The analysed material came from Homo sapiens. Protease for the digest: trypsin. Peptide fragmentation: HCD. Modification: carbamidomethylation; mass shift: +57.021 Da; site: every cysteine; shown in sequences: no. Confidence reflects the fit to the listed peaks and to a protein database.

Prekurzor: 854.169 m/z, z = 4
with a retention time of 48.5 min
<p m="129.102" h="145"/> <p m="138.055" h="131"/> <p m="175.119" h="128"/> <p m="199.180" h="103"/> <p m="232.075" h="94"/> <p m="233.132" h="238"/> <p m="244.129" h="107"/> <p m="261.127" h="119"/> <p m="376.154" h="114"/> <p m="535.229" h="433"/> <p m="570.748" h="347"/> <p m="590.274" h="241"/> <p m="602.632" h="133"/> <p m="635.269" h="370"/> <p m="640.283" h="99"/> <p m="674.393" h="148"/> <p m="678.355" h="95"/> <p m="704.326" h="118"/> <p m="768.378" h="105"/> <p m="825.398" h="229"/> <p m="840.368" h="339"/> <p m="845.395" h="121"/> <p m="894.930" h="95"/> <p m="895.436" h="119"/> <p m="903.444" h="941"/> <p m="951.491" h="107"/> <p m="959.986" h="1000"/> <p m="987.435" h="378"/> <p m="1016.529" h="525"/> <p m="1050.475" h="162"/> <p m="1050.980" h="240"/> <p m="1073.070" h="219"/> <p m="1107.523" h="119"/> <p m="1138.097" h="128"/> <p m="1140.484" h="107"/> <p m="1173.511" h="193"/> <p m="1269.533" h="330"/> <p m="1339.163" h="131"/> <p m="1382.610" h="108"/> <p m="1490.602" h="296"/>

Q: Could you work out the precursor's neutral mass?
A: With 1.00728 as the proton mass, (m/z − 1.00728) × 4 = 3412.647 Da.

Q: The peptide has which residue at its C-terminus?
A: Arginine, written R.

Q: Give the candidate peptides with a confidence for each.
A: M(+15.99)IDKYASEDAELLLVGNKLDCETDREITR
Certainty: 0.99

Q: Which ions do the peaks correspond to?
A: y1 = 175.119 | a2 = 233.132 | DK internal = 244.129 | b2 = 261.127 | b3 = 376.154 | b9(2+) = 535.229 | b10(2+) = 570.748 | y9(2+) = 590.274 | y15(3+) = 602.632 | b11(2+) = 635.269 | y5 = 674.393 | y11(2+) = 704.326 | y12(2+) = 768.378 | y13(2+) = 825.398 | y14-17(2+) = 845.395 | y15-17(2+) = 894.930 | y15-17(2+) 13C = 895.436 | y15(2+) = 903.444 | y16(2+) = 959.986 | y17(2+) = 1016.529 | y18(2+) = 1073.070 | b10 = 1140.484 | b11 = 1269.533 | b12 = 1382.610

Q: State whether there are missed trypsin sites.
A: n = 3; after K4, K18 and R25.

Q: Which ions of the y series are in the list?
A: y1, y5, y9, y11, y12, y13, y15, y16, y17 and y18.

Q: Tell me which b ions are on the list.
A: b2, b3, b9, b10, b11 and b12.

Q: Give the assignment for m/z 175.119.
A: For m/z 175.119, the assignment is y1: the last residue (R), charge 1+.